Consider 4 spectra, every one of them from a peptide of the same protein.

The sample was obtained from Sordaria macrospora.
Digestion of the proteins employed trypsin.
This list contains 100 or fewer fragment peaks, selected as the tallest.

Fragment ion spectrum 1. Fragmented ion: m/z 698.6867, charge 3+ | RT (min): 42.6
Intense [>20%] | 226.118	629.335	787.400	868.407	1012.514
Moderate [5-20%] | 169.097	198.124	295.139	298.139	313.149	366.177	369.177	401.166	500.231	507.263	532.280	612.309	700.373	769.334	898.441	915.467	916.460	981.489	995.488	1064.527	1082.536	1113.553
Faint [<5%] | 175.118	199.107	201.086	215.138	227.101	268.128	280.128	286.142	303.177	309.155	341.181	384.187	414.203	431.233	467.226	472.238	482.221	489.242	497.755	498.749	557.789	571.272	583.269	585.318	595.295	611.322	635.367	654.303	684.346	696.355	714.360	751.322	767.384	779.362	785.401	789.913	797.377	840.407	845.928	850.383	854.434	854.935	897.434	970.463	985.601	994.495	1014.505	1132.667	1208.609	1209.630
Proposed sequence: APEAPSTDVLTPQSAPTQQR, 99%
Assignments: b2 169.097, y1 175.118, internal-PQ-28 198.124, internal-TP 199.107, internal-EA 201.086, internal-LT 215.138, internal-PQ 226.118, internal-PE 227.101, internal-PST-18 268.128, b3-18 280.128, internal-PST 286.142, internal-PQS-18 295.139, b3 298.139, y2 303.177, internal-PQS 313.149, a4 341.181, b4 369.177, internal-PQSA 384.187, internal-PSTD 401.166, y3-17 414.203, y3 431.233, internal-PEAPS 482.221, y9-18(2+) 497.755, internal-PSTDV 500.231, y4 532.280, internal-PEAPST 583.269, y5-18 611.322, y5-17 612.309, y5 629.335, b7 654.303, y6 700.373, b8-18 751.322, b8 769.334, y7 787.400, a9 840.407, b9-18 850.383, y16-18(2+) 854.434, y16-17(2+) 854.935, b9 868.407, y8-17 898.441, y8 915.467, b10 981.489, y9-18 994.495, y9-17 995.488, y9 1012.514, b11-18 1064.527, b11 1082.536, y10 1113.553, y11-17 1209.630

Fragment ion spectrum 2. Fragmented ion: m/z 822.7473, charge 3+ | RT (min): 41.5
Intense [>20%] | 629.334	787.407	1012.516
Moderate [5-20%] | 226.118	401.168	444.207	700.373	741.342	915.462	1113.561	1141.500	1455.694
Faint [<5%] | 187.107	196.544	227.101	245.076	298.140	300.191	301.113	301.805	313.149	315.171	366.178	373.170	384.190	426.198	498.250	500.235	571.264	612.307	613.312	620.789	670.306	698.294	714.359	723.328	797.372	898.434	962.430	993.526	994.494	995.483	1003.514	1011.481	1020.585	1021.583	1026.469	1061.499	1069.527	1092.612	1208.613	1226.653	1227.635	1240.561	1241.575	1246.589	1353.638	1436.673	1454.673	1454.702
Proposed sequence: DEKAPEAPSTDVLTPQSAPTQQR, 90%
Assignments: internal-PQ 226.118, internal-PE 227.101, b2 245.076, internal-APE 298.140, internal-PQS 313.149, y5(2+) 315.171, b3 373.170, internal-PQSA 384.190, internal-PSTD 401.168, b4-18 426.198, b4 444.207, y9-17(2+) 498.250, internal-PSTDV 500.235, y5-17 612.307, b12(2+) 620.789, y5 629.334, b6 670.306, y6 700.373, b7-18 723.328, b7 741.342, y7 787.407, y8-17 898.434, y8 915.462, y9-18 994.494, y9-17 995.483, y9 1012.516, b10 1026.469, y10 1113.561, b11 1141.500, y11 1226.653, b12 1240.561, b12 iso1 1241.575, b13 1353.638, b14-18 1436.673, b14 1454.702

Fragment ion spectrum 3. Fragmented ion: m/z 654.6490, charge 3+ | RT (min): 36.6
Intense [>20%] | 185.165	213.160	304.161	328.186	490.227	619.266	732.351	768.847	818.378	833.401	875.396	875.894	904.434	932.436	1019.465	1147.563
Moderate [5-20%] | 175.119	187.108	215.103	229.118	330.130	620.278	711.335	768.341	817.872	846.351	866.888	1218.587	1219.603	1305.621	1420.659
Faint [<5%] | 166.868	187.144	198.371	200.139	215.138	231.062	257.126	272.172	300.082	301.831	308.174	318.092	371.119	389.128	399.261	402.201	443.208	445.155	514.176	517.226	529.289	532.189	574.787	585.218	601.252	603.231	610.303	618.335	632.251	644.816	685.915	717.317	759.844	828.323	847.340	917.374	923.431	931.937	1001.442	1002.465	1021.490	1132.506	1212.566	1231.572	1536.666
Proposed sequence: VLDVDDSAKDATLEGEER, 99%
Assignments: y1 175.119, a2 185.165, internal-DV-28 187.108, internal-TL-28 187.144, internal-AK 200.139, b2 213.160, internal-DV 215.103, internal-TL 215.138, internal-LD 229.118, internal-DD 231.062, internal-DDS-18 300.082, y2 304.161, internal-DDS 318.092, b3 328.186, internal-DVD 330.130, internal-DDSA 389.128, internal-DSAK 402.201, internal-DVDD 445.155, y4 490.227, y5-18 601.252, y5 619.266, y12-17(2+) 644.816, y6 732.351, y14-17(2+) 759.844, y14(2+) 768.341, y15(2+) 817.872, y7 833.401, y16-17(2+) 866.888, y16(2+) 875.396, y8 904.434, y17-17(2+) 923.431, y17(2+) 931.937, y9-18 1001.442, y9 1019.465, y10 1147.563, b12-18 1212.566, y11 1218.587, y12 1305.621, y13 1420.659

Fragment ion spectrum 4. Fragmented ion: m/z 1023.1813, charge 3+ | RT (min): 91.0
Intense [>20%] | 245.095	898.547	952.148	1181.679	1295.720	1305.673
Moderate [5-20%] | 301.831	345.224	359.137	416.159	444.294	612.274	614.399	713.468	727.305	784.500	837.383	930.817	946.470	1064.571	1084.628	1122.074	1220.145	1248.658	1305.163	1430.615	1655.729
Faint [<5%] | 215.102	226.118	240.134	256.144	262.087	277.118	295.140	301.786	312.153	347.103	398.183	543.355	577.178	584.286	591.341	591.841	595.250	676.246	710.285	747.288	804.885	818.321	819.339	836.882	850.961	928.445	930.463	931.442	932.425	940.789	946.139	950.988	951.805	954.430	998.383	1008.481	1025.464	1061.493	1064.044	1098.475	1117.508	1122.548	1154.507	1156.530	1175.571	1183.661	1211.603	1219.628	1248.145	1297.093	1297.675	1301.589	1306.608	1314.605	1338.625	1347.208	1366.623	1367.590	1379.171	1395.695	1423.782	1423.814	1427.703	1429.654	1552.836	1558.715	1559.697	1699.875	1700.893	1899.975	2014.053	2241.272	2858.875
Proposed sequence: DVPM(+15.99)NGPVDLNAEFEKNPWNAVAVVGLR, 99%
Assignments: b2 215.102, internal-PM(+15.99) 245.095, internal-EF 277.118, b3 312.153, y3 345.224, internal-PM(+15.99)N 359.137, internal-NPW 398.183, internal-PM(+15.99)NG 416.159, y4 444.294, y5 543.355, y11(2+) 591.341, y6 614.399, b7-17 710.285, y7 713.468, b7 727.305, y8 784.500, y9 898.547, y10 1084.628, b12-64 1175.571, y11 1181.679, y22(2+) 1219.628, y23(2+) 1248.145, y12 1295.720, y24(2+) 1305.163, y13 1423.814, y14 1552.836, y17 1899.975, y18 2014.053

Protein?
Calpain catalytic domain-containing protein (SMACR_03222, A0A8S9A740).

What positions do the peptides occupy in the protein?
DEKAPEAPSTDVLTPQSAPTQQR (817-839), APEAPSTDVLTPQSAPTQQR (820-839), DVPMNGPVDLNAEFEKNPWNAVAVVGLR (1138-1165), VLDVDDSAKDATLEGEER (1274-1291).

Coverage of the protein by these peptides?
Of the 1300 residues in the protein, the peptides cover 69, or 5%.